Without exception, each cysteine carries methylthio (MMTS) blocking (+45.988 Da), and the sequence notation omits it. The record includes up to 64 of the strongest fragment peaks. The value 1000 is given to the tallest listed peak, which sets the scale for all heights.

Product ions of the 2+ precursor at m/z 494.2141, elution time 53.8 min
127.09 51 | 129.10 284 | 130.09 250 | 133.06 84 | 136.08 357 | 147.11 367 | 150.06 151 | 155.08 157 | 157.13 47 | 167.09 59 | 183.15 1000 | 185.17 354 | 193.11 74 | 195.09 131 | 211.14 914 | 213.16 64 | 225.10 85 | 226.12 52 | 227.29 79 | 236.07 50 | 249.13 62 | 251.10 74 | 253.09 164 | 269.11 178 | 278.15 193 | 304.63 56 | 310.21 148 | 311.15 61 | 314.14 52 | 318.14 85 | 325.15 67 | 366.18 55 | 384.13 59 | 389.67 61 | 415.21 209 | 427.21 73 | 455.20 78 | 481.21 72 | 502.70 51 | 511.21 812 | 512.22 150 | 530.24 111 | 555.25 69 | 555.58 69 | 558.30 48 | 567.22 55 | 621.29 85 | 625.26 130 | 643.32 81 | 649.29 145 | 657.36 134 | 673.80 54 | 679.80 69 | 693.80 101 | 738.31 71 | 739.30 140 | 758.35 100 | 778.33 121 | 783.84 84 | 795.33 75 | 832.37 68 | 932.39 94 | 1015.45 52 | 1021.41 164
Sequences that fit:
1) HMQNPMVM (likely, 70%)
Fragment ions: 150.06 y1; 249.13 y2; 269.11 b2; 304.63 b5++; 511.21 b4; 739.30 b6

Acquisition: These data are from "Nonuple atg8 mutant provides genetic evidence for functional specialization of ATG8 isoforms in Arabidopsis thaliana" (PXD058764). Species of origin: Arabidopsis thaliana. Sample details: strain: Col-0; material: seedlings, 7-day-old; extract: streptavidin pull-down of biotinylated proteins, on-bead trypsin digest. Proteins were subjected to digestion with trypsin. The peptide ions were fragmented by HCD; the mass spectrometer was Orbitrap Exploris 480.